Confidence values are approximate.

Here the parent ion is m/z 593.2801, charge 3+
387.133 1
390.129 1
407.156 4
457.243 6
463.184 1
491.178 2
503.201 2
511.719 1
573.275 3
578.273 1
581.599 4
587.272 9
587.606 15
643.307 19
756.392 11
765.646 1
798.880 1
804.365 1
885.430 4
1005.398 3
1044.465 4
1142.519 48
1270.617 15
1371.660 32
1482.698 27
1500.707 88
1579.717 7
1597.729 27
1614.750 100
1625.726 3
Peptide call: YNETKPC(+57.02)ELADYFK, 99%
PTMs: carbamidomethylation on C7
Chemical formula: C80H116N18O26S
Theoretical neutral mass: 1776.8029 Da
Mass error: +8.8 ppm
Protein match: Elicitin (ELI025, A0A0E4BYN6)
Measured neutral mass: 1776.818 Da
Peak annotations: 1614.75 (y13); 1500.71 (y12); 1142.52 (y9); 1371.66 (y11); 1597.73 (y13-NH3); 1482.70 (y12-H2O); 643.31 (y5); 1270.62 (y10); 587.61 (precursor-NH3+++); 756.39 (y6); 587.27 (precursor-H2O+++); 457.24 (y3); 885.43 (y7); 407.16 (b3); 1005.40 (b8-NH3); 503.20 (b8-NH3++); 491.18 (b4-NH3); 798.88 (y13-H2O++); 387.13 (int(PC(+57.02)E)); 390.13 (b3-NH3); 511.72 (b8++)

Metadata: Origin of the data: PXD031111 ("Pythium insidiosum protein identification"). Species: Pythium sp. PV So7. The study profiles the secreted/extracellular proteome (secretome) of the human and animal pathogenic oomycete Pythium insidiosum, strain Pi-S, a clinical isolate. Cell-free culture filtrates from cultures grown at ambient (25 °C) and body (37 °C) temperature were analysed in duplicate to find temperature-responsive secreted proteins. Proteins were subjected to digestion with trypsin. The mass spectrometer used for acquisition was Bruker Daltonics micrOTOF series.